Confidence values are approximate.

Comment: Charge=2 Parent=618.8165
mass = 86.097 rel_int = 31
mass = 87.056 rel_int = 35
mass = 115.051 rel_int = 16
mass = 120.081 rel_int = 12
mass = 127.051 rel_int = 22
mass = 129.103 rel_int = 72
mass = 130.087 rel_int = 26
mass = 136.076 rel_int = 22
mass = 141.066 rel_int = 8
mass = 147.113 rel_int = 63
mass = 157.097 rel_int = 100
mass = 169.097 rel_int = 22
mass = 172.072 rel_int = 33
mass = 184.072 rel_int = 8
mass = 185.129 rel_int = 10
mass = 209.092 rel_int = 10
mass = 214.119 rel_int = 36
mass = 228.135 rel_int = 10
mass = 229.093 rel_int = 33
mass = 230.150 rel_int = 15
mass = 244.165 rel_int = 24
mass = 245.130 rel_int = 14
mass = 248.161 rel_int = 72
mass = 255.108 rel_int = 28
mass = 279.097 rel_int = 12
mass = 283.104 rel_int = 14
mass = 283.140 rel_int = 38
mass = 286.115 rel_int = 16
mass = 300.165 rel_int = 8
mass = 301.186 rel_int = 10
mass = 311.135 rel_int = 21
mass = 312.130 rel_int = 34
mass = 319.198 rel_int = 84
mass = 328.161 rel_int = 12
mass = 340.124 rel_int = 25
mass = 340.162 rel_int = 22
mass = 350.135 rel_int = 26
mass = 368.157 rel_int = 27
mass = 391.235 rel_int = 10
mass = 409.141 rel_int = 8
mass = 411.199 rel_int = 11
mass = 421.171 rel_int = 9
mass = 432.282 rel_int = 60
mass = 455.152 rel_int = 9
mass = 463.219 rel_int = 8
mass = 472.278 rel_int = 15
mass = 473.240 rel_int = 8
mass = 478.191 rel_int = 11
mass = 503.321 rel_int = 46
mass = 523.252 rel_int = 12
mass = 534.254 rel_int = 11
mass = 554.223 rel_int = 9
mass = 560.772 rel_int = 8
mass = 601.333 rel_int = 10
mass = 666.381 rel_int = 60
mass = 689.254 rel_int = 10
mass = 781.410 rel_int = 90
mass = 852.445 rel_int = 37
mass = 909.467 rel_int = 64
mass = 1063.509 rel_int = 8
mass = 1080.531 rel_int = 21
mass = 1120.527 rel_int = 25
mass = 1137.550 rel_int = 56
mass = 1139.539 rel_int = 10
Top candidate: VGGNGADYALATK
Chance of being right: 99%
Formula: C53H85N15O19
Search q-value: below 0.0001
Measured neutral mass: 1235.618 Da
Labelled peaks: y1 at 147.113; y2 at 248.161; y3 at 319.198; y4 at 432.282; y5 at 503.321; y6 at 666.381; y7 at 781.410; y8 at 852.445; y9 at 909.467; y11 at 1080.531; y12 at 1137.550; b2 at 157.097; b3 at 214.119; b4 at 328.161; y1-NH3 at 130.087; y2-H2O at 230.150; y3-H2O at 301.186; y11-NH3 at 1063.509; y12-NH3 at 1120.527; y12-NH3^2+ at 560.772; b4-NH3 at 311.135; b5-NH3 at 368.157; b7-NH3 at 554.223; a2 at 129.103; a4 at 300.165; GG internal at 115.051; GN internal at 172.072; AL internal at 185.129; GGN internal at 229.093; DY internal at 279.097; GGNG internal at 286.115; ADY internal at 350.135; ADYA internal at 421.171; DYAL internal at 463.219; immonium L/I at 86.097; immonium N at 87.056; immonium Y at 136.076

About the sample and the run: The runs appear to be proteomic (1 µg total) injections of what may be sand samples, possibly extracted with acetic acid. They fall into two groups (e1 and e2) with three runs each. The proteins were cleaved with trypsin. Fragmentation was done with HCD.